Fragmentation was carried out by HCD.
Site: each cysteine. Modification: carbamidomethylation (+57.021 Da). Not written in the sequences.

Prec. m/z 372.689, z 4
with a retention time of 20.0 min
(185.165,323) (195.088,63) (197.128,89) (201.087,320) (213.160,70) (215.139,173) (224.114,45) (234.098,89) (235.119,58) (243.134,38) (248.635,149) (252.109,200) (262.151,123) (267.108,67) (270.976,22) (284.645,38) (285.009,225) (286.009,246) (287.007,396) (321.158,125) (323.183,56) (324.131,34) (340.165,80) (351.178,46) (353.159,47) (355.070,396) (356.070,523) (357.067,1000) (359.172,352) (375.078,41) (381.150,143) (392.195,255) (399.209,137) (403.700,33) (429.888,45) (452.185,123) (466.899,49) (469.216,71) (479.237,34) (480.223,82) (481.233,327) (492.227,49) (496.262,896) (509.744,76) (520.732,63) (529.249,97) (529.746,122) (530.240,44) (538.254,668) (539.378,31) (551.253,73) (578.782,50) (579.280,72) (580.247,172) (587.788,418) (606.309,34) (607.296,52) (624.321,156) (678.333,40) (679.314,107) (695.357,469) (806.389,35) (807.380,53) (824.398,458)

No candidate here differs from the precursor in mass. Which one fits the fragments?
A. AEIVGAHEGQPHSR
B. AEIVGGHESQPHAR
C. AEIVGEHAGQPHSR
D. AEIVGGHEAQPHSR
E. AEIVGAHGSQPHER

D, i.e. AEIVGGHEAQPHSR. b and y ions matched to peaks: 13 for A, 12 for B, 13 for C, 17 for D and 8 for E.

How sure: 0.99
Annotation:
496.262: y4
538.254: y10²⁺
695.357: y6
824.398: y7
587.788: y11²⁺
359.172: y10³⁺
481.233: y8²⁺
185.165: int IV-CO
201.087: b2
392.195: y11³⁺
252.109: int GGH
215.139: int EI-CO
624.321: y5
248.635: y4²⁺
381.150: int GGHE
399.209: y3
321.158: y8³⁺
262.151: y2
529.746: y10-NH3²⁺
529.249: y10-H2O²⁺
340.165: y9³⁺
509.744: y9²⁺
579.280: y11-NH3²⁺
213.160: int IV
267.108: int HE
195.088: int GH
235.119: int PH
807.380: y7-NH3
607.296: y5-NH3
578.782: y11-H2O²⁺
351.178: int VGGH
429.888: y12³⁺
678.333: y6-NH3
243.134: int EI
806.389: y7-H2O
479.237: y4-NH3
606.309: y5-H2O
324.131: int GHE
403.700: y7-H2O²⁺